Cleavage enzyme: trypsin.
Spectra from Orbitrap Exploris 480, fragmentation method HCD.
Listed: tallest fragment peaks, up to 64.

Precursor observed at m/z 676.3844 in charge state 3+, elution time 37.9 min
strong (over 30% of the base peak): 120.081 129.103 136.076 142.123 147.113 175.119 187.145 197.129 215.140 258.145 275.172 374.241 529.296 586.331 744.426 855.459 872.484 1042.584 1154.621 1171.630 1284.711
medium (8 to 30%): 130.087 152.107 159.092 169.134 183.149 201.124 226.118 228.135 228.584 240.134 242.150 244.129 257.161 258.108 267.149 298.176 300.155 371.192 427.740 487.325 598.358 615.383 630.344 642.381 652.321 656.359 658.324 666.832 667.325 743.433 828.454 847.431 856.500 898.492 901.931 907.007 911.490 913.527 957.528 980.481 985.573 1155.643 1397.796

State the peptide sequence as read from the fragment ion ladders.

The precursor at m/z 676.3844 with charge 3+ has a neutral mass of 2026.131 Da.

y ions read from the C-terminal end; the starting point is water plus a proton (19.018):
y1 147.113: +128.095 = K
y2 275.172: +128.059 = Q
y3 374.241: +99.069 = V
y4 487.325: +113.084 = L/I
y5 615.383: +128.058 = Q
y6 744.426: +129.043 = E
y7 872.484: +128.058 = Q
y8 985.573: +113.089 = L/I
y10 1171.630: +186.057 = a mass that would fit A + D, or E + G
y11 1284.711: +113.081 = L/I
y12 1397.796: +113.085 = L/I
Step from the final y ion to the whole peptide (MH+): 629.34 = a gap, left open

b series read N-terminus first; origin at a proton (1.007):
b2 215.140: +214.133 = a mass that would fit L/I + T
b? 630.344: +415.204 = a gap, left open
b? 743.433: +113.089 = L/I
b? 913.527: +170.094 = a mass that would fit A + V, or G + L/I
b? 1042.584: +129.057 = E

Between the cleavages of b 913.527 and y 1171.630, by the precursor mass: 57.01 = G

These steps get as far as [214.133][415.204]LLGELQEQLVQK, leaving the gaps open. Any L could be I.

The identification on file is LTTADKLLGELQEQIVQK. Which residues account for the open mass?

The gap of 214.133 is LT, calculated 214.132.
The gap of 415.204 is TADK, calculated 415.207.
The peptide's calculated mass is 2026.131 Da.

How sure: very strong, 99%
Peak identities: 147.113 y1 | 275.172 y2 | 374.241 y3 | 487.325 y4 | 615.383 y5 | 744.426 y6 | 872.484 y7 | 985.573 y8 | 1171.630 y10 | 1284.711 y11 | 1397.796 y12 | 907.007 y16^2 | 957.528 y17^2 | 215.140 b2 | 630.344 b6 | 743.433 b7 | 913.527 b9 | 1042.584 b10 | 129.103 y1-18 | 130.087 y1-17 | 257.161 y2-18 | 258.145 y2-17 | 598.358 y5-17 | 855.459 y7-17 | 427.740 y7-18^2 | 1154.621 y10-17 | 898.492 y16-17^2 | 197.129 b2-18 | 298.176 b3-18 | 187.145 a2 | 228.135 internal VQ | 242.150 internal LQ | 244.129 internal DK | 258.108 internal QE | 300.155 internal LGE | 371.192 internal ELQ